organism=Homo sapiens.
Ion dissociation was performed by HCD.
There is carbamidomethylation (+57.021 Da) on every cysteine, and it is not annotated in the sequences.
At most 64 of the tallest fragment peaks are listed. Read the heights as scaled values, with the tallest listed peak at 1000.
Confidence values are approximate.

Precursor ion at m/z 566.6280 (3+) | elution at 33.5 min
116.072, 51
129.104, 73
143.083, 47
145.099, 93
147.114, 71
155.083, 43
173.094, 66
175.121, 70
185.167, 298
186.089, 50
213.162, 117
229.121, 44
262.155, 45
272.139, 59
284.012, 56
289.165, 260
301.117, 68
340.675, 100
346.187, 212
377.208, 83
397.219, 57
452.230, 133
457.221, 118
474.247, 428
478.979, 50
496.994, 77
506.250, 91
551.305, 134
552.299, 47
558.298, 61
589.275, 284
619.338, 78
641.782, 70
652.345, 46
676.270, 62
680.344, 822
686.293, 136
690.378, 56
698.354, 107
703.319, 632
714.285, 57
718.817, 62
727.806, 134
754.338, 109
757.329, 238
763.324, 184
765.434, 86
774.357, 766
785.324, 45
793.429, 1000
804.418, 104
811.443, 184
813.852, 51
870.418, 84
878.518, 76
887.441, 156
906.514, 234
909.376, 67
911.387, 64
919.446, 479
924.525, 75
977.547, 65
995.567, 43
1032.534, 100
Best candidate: QQGRVEILANDQGNR (prob. 90%)
PTMs: none
Molecular formula: C68H116N26O25
Monoisotopic mass: 1696.8605 Da
Precursor mass error: +1.0 ppm
Explained intensity: 41%
Cleavages seen: 8 of 14
Order not fixed by the main ion series: Q1-I7
Peak labels: 175.121 y1; 186.089 int QG; 229.121 int VE; 272.139 y2-17; 289.165 y2; 301.117 int AND; 346.187 y3; 397.219 b7-18^2+; 457.221 y4-17; 474.247 y4; 551.305 b5-18; 552.299 b5-17; 589.275 y5; 686.293 y6-17; 703.319 y6; 757.329 y7-17; 774.357 y7; 811.443 b7; 870.418 y8-17; 887.441 y8; 995.567 b9